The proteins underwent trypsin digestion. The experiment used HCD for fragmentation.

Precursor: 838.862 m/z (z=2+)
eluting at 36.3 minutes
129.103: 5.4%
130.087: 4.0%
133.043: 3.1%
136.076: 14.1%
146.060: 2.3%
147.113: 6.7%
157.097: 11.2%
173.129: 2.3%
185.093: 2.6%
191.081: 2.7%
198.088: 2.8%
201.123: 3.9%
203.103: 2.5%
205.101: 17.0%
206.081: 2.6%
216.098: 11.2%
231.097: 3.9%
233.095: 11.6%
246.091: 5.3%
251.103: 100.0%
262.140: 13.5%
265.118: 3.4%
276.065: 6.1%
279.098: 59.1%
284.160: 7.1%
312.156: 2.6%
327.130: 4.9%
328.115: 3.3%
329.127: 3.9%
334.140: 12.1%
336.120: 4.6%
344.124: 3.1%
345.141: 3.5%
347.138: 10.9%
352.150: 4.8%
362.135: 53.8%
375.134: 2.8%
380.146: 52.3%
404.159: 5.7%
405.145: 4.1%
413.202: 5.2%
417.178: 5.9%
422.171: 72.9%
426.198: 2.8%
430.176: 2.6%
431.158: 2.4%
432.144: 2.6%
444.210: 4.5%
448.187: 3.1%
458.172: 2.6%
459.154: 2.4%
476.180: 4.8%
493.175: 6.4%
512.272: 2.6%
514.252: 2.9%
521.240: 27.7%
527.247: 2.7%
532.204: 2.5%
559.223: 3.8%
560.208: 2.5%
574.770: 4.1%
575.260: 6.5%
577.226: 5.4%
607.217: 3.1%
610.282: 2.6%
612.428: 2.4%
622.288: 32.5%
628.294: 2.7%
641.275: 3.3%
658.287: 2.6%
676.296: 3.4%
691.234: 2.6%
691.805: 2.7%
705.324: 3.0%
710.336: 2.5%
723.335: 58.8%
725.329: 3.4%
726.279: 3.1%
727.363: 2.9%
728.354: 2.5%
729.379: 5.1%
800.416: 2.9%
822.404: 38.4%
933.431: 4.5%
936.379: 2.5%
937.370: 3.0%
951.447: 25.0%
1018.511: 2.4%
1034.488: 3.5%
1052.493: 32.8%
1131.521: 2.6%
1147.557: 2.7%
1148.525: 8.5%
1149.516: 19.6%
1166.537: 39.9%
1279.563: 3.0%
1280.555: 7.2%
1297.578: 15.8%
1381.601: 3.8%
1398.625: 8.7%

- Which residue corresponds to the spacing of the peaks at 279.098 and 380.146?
  Spacing 101.048 -> threonine (T), residue mass 101.048.

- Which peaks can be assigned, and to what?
  147.11: y(1)
262.14: y(2)
422.17: y(3)
521.24: y(4)
622.29: y(5)
723.34: y(6)
822.40: y(7)
951.45: y(8)
1052.49: y(9)
1166.54: y(10)
1297.58: y(11)
1398.63: y(12)
279.10: b(2)
380.15: b(3)
726.28: b(6)
129.10: y(1)-H2O
130.09: y(1)-NH3
404.16: y(3)-H2O
405.15: y(3)-NH3
705.32: y(6)-H2O
933.43: y(8)-H2O
1034.49: y(9)-H2O
1148.53: y(10)-H2O
1149.52: y(10)-NH3
574.77: y(10)-H2O(2+)
575.26: y(10)-NH3(2+)
1279.56: y(11)-H2O
1280.56: y(11)-NH3
1381.60: y(12)-NH3
362.14: b(3)-H2O
493.18: b(4)-H2O
607.22: b(5)-H2O
936.38: b(8)-H2O
937.37: b(8)-NH3
251.10: a(2)
352.15: a(3)
173.13: internal VT-CO
185.09: internal TT-H2O
198.09: internal NT-H2O
201.12: internal VT
203.10: internal TT
205.10: internal TM-CO
216.10: internal NT
231.10: internal TE
233.10: internal TM
246.09: internal MN
265.12: internal YT
276.07: internal C[+57.0215]D
327.13: internal NTE-H2O
329.13: internal TMN-H2O
345.14: internal NTE
347.14: internal TMN
375.13: internal VC[+57.0215]D
444.21: internal NTEV
448.19: internal TMNT
476.18: internal MNTE
133.04: Imm-C(cam)
136.08: Imm-Y

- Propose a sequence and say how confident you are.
  1. DYTMNTEVTTVC[+57.0215]DK | very high, 99%

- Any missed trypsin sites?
  Missed cleavages: none.

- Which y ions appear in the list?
  y1, y2, y3, y4, y5, y6, y7, y8, y9, y10, y11 and y12.

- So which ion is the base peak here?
  That's a(2) at m/z 251.103, in other words the first 2 residues (DY), charge 1+, minus CO.

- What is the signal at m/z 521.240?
  The signal at m/z 521.240 is annotated y(4): the last 4 residues (VCDK), charge 1+.